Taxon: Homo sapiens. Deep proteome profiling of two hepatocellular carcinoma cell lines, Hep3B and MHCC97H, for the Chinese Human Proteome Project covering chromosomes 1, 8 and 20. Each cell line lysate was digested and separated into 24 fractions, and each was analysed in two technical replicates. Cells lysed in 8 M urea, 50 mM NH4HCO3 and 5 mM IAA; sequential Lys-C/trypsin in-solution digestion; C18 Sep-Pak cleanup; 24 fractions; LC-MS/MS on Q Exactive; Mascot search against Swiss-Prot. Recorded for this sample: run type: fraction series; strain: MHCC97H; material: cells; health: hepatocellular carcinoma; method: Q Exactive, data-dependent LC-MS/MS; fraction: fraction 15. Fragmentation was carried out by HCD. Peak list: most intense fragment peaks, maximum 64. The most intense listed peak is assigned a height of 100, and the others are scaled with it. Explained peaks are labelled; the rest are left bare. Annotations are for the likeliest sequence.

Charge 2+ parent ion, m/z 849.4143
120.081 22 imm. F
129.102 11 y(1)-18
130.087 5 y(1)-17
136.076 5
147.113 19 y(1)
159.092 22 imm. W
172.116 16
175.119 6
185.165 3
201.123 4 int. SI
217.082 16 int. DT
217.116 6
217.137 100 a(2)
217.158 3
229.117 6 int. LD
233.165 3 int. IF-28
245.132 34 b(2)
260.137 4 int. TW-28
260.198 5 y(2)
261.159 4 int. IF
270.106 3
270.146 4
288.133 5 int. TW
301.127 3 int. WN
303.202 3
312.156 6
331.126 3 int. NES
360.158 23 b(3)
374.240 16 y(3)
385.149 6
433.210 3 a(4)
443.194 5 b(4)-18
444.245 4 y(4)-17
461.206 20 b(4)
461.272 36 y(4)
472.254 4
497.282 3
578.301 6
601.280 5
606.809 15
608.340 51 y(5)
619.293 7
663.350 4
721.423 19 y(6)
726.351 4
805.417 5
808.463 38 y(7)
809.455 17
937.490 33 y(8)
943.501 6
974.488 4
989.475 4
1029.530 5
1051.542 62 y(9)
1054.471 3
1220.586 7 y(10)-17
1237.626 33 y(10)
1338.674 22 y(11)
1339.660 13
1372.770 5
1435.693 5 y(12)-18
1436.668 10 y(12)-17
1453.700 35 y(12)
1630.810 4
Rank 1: MLDTWNESIFSNIK
Est. probability: 99%
PTMs: none | Theoretical neutral mass: 1696.8131 Da | Precursor error: +0.6 ppm | Source protein: Cullin-5 (CUL5, Q93034) | Residues: 139-152 | Taxon: Homo sapiens